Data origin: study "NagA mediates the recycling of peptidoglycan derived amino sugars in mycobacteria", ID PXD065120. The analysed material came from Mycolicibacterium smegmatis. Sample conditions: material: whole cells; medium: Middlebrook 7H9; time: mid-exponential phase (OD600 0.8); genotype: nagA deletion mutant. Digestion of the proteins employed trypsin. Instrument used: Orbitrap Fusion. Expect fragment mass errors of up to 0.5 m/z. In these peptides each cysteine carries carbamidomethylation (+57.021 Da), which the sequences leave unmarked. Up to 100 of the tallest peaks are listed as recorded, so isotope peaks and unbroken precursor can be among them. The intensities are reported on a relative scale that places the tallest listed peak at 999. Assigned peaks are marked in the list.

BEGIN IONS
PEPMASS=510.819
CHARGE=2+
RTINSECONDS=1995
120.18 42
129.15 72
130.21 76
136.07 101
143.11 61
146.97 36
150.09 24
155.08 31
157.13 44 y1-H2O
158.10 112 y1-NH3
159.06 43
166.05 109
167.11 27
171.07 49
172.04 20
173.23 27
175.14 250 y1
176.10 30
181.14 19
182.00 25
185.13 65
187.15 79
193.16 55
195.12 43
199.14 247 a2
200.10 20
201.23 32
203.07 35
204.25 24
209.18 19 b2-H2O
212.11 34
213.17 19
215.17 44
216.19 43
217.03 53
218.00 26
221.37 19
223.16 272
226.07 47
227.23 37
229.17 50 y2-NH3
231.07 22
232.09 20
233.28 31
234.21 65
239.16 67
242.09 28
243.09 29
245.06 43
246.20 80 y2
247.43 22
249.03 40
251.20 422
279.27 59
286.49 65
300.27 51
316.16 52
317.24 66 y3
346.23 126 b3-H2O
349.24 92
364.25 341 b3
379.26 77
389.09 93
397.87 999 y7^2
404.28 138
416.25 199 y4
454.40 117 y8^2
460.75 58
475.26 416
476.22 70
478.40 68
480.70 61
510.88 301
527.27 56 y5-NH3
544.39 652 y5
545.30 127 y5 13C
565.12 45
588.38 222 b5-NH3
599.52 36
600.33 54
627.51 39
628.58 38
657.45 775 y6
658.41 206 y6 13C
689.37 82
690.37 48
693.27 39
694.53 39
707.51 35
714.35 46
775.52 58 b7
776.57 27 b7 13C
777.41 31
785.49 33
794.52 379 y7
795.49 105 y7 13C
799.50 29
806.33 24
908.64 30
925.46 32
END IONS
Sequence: LIHLQVAAR
Estimated probability: 0.99
Modified residues: none
Molecular formula: C46H81N15O11
Calculated monoisotopic mass: 1019.6240 Da
Share of listed intensity explained: 52%
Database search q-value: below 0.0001